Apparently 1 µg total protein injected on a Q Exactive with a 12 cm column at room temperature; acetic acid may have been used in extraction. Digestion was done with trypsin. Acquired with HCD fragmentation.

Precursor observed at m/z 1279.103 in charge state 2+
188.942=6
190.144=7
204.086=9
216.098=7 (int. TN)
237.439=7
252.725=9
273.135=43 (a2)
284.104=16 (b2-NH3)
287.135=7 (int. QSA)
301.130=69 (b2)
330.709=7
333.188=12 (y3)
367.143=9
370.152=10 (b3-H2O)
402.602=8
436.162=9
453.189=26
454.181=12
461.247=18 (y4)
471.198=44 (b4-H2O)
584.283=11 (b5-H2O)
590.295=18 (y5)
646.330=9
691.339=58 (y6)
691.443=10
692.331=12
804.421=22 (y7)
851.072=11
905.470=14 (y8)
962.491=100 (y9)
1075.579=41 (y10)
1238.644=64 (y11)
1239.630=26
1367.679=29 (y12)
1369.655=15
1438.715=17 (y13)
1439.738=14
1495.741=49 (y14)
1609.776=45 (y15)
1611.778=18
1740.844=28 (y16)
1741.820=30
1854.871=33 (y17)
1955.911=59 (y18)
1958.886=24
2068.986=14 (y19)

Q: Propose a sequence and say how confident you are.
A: NWSTITNMNGAEYIGTITEQSAR
Confidence: 0.99
Alternatives: none in contention

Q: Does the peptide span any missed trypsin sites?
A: Zero missed sites.

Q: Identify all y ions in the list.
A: y3, y4, y5, y6, y7, y8, y9, y10, y11, y12, y13, y14, y15, y16, y17, y18 and y19.

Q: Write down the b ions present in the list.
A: b2.